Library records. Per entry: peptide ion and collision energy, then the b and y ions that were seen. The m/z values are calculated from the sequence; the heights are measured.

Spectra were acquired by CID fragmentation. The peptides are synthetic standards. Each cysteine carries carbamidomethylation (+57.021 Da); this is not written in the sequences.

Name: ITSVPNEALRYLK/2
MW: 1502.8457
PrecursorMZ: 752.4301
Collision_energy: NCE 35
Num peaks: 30
215.139 10 b2
260.197 8 y2
302.171 12 b3
401.239 18 b4
423.260 18 y3
498.292 2 b5
503.788 10 y8 2+
541.304 15 b10 2+
552.314 409 y9 2+
579.361 54 y4
601.848 74 y10 2+
612.335 9 b6
622.835 16 b11 2+
645.364 171 y11 2+
679.377 18 b12 2+
692.445 40 y5
695.888 148 y12 2+
741.378 9 b7
763.482 60 y6
812.415 5 b8
892.525 27 y7
925.499 4 b9
1006.568 36 y8
1081.600 37 b10
1103.621 999 y9
1202.689 24 y10
1244.663 60 b11
1289.721 57 y11
1357.747 128 b12
1390.769 4 y12

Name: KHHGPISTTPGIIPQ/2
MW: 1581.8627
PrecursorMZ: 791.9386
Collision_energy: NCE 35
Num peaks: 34
244.129 270 y2
266.161 23 b2
357.213 70 y3
379.209 1 b7 2+
403.220 19 b3
460.242 14 b4
470.297 6 y4
480.257 4 b9 2+
527.319 3 y5
557.294 9 b11 2+
557.294 9 b5
613.836 162 b12 2+
624.372 116 y6
659.362 6 y13 2+
670.378 723 b13 2+
670.378 723 b6
718.904 175 b14 2+
725.419 31 y7
727.891 44 y14 2+
757.410 16 b7
826.467 4 y8
858.458 21 b8
913.499 11 y9
959.506 107 b9
1026.583 1 y10
1056.558 9 b10
1113.580 23 b11
1123.636 19 y11
1180.657 36 y12
1226.664 176 b12
1317.716 74 y13
1339.748 999 b13
1436.801 4 b14
1454.775 4 y14

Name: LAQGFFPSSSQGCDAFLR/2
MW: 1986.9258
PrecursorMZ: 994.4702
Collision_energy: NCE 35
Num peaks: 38
288.203 9 y2
313.187 6 b3
370.208 5 b4
435.271 41 y3
506.309 54 y4
517.277 40 b5
527.243 7 y9 2+
614.275 5 y11 2+
621.336 21 y5
662.801 79 y12 2+
664.345 132 b6
736.335 95 y13 2+
761.398 7 b7
781.366 20 y6
809.870 10 y14 2+
838.380 116 y15 2+
838.388 116 y7
848.430 44 b8
902.410 169 y16 2+
935.462 37 b9
937.928 20 y17 2+
966.446 85 y8
1022.494 20 b10
1053.478 75 y9
1140.510 72 y10
1150.553 34 b11
1207.574 9 b12
1227.542 43 y11
1324.595 999 y12
1367.605 8 b13
1471.663 230 y13
1482.632 33 b14
1553.669 21 b15
1618.732 21 y14
1675.753 41 y15
1700.737 18 b16
1803.812 1 y16
1813.821 13 b17

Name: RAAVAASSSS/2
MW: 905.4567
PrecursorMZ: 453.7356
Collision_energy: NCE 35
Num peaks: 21
193.082 359 y2
228.146 27 b2
235.148 15 b5 2+
270.666 55 b6 2+
280.114 226 y3
299.183 98 b3
314.182 184 b7 2+
357.698 141 b8 2+
367.146 538 y4
398.251 465 b4
401.214 793 b9 2+
438.183 551 y5
469.288 332 b5
509.220 289 y6
540.325 868 b6
608.289 67 y7
627.357 746 b7
679.326 23 y8
714.389 999 b8
750.363 36 y9
801.421 315 b9

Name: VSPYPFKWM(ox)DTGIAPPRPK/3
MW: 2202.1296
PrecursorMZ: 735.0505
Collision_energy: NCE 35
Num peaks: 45
244.166 9 y2
249.163 11 y4 2+
284.160 7 b3
297.690 63 y5 2+
333.208 57 y6 2+
389.750 11 y7 2+
400.267 12 y3
410.224 10 b7 2+
418.261 10 y8 2+
447.224 78 b4
468.785 117 y9 2+
497.319 57 y4
503.263 19 b8 2+
526.298 31 y10 2+
544.277 29 b5
594.372 692 y5
599.816 21 y11 2+
634.294 37 b10 2+
665.409 414 y6
684.818 62 b11 2+
691.345 131 b6
692.856 132 y12 2+
713.329 344 b12 2+
769.871 96 b13 2+
778.493 63 y7
805.390 227 b14 2+
819.440 31 b7
835.515 116 y8
853.916 67 b15 2+
878.964 999 y15 2+
902.442 28 b16 2+
936.562 38 y9
980.493 84 b17 2+
1005.519 18 b8
1029.019 49 b18 2+
1051.589 20 y10
1052.538 68 y18 2+
1152.555 18 b9
1198.625 6 y11
1267.582 29 b10
1368.629 12 b11
1425.651 12 b12
1538.735 9 b13
1609.772 13 b14
1803.877 2 b16

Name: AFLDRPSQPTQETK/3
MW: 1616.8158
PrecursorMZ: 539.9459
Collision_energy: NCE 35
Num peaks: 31
219.113 719 b2
248.160 49 y2
253.134 1 y4 2+
303.658 1 y5 2+
332.197 169 b3
350.692 6 b6 2+
352.185 296 y6 2+
377.203 7 y3
394.208 19 b7 2+
447.224 32 b4
505.262 20 y4
506.764 18 b9 2+
508.256 33 y9 2+
557.288 15 b10 2+
586.307 119 y10 2+
603.325 32 b5
606.309 21 y5
621.317 9 b11 2+
643.820 999 y11 2+
685.839 73 b12 2+
700.362 50 y12 2+
700.378 50 b6
703.362 641 y6
736.362 19 b13 2+
773.897 130 y13 2+
787.410 19 b7
831.421 8 y7
915.468 127 b8
918.453 6 y8
1015.505 7 y9
1113.569 1 b10